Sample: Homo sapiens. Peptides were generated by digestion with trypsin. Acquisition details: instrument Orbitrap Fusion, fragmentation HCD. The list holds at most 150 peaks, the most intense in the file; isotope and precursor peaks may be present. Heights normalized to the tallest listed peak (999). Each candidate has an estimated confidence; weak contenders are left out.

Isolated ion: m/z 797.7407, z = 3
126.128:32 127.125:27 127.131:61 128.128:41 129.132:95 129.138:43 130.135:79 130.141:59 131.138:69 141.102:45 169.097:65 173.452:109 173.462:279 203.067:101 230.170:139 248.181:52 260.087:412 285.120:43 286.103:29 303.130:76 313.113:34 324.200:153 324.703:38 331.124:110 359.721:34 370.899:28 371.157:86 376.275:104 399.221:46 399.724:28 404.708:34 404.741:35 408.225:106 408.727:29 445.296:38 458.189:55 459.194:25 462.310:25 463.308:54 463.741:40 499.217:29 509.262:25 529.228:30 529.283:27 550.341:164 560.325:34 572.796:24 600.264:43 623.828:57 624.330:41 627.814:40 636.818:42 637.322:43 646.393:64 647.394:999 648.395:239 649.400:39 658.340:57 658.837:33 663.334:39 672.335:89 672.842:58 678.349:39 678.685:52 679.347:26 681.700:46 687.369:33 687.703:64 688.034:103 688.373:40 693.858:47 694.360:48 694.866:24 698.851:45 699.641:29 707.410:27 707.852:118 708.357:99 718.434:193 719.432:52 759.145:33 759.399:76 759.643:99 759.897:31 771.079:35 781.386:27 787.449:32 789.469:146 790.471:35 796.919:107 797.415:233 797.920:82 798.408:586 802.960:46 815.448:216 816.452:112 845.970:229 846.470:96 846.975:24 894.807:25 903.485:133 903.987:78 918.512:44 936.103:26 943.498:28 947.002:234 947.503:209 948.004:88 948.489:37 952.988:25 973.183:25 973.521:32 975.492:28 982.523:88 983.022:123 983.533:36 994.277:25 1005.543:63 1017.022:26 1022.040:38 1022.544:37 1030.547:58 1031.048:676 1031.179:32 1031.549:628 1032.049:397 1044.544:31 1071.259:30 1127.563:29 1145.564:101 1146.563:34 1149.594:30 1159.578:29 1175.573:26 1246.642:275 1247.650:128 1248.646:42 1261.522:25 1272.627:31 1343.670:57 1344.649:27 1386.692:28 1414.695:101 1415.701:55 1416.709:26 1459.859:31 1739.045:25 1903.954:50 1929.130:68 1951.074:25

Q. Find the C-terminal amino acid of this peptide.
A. Lysine [K].

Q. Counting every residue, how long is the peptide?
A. 21 residues.

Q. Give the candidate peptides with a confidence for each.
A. SDGAPASDSK[TMT6plex]PGSSEAAPSSK[TMT6plex] (99%)

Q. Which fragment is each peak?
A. 126.13 [tag reporter] | 127.13 [tag reporter] | 127.13 [tag reporter] | 128.13 [tag reporter] | 129.13 [tag reporter] | 129.14 [tag reporter] | 130.14 [tag reporter] | 130.14 [tag reporter] | 131.14 [tag reporter] | 141.10 [int. AP-CO] | 169.10 [int. AP] | 203.07 [b(2)] | 230.17 [whole tag] | 260.09 [b(3)] | 303.13 [a(4)] | 313.11 [b(4)-H2O] | 324.20 [y(4)++] | 324.70 [y(4)++ isotope] | 331.12 [b(4)] | 359.72 [y(5)++] | 371.16 [int. PASD] | 376.28 [y(1)] | 445.30 [y(2)-H2O] | 458.19 [int. PASDS] | 459.19 [int. PASDS isotope] | 463.31 [y(2)] | 499.22 [b(6)] | 529.23 [int. PGSSEA] | 550.34 [y(3)] | 560.33 [int. DSK[TMT6plex]] | 623.83 [y(11)++] | 624.33 [y(11)++ isotope] | 647.39 [y(4)] | 648.40 [y(4) isotope] | 649.40 [y(4) 2nd isotope] | 718.43 [y(5)] | 719.43 [y(5) isotope] | 789.47 [y(6)] | 790.47 [y(6) isotope] | 815.45 [int. PASDSK[TMT6plex]] | 816.45 [int. PASDSK[TMT6plex] isotope] | 845.97 [y(13)++] | 846.47 [y(13)++ isotope] | 846.98 [y(13)++ 2nd isotope] | 903.49 [y(14)++] | 903.99 [y(14)++ isotope] | 918.51 [y(7)] | 947.00 [y(15)++] | 947.50 [y(15)++ isotope] | 948.00 [y(15)++ 2nd isotope] | 982.52 [y(16)++] | 983.02 [y(16)++ isotope] | 1005.54 [y(8)] | 1022.04 [y(17)-H2O++] | 1022.54 [y(17)-H2O++ isotope] | 1031.05 [y(17)++] | 1031.55 [y(17)++ isotope] | 1032.05 [y(17)++ 2nd isotope] | 1127.56 [b(10)-H2O] | 1145.56 [b(10)] | 1146.56 [b(10) isotope] | 1149.59 [y(10)] | 1246.64 [y(11)] | 1247.65 [y(11) isotope] | 1248.65 [y(11) 2nd isotope]

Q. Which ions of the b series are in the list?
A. b2, b3, b4, b6 and b10.

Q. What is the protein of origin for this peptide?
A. Brain acid soluble protein 1 (BASP1, P80723), residues 164 to 184.

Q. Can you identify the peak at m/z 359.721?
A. The peak at m/z 359.721 is the ion y(5)++, which here means the last 5 residues (APSSK), charge 2+.